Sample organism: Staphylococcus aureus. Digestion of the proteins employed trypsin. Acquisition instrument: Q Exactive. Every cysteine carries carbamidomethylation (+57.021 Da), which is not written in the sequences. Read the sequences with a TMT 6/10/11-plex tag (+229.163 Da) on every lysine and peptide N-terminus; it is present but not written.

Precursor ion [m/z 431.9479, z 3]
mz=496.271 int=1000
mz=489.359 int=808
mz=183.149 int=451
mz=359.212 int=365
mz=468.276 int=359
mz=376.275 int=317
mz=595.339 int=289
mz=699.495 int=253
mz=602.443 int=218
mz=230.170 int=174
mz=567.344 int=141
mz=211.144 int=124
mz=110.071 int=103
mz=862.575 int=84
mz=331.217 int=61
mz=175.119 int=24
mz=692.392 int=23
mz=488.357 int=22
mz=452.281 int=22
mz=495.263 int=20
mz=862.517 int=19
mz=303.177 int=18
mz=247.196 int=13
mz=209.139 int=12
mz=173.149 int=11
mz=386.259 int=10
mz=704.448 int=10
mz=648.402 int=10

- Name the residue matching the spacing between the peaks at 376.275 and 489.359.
  It works out to 113.084, which fits leucine or isoleucine (L/I) (residue mass 113.084).

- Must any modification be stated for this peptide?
  No modification to report.

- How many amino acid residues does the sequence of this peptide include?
  Length: 7 residues.

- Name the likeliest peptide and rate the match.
  EHVPILK
Chance of being right: 99%

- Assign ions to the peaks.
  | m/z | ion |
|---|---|
| 376.275 | y(1) |
| 489.359 | y(2) |
| 602.443 | y(3) |
| 699.495 | y(4) |
| 359.212 | b(1) |
| 496.271 | b(2) |
| 595.339 | b(3) |
| 692.392 | b(4) |
| 331.217 | a(1) |
| 468.276 | a(2) |
| 567.344 | a(3) |
| 183.149 | internal PI-CO |
| 211.144 | internal PI |
| 110.071 | imm. H |
| 230.170 | whole tag |

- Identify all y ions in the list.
  y1, y2, y3 and y4.

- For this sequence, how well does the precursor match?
  Error -0.3 ppm vs. calculated m/z 431.9480.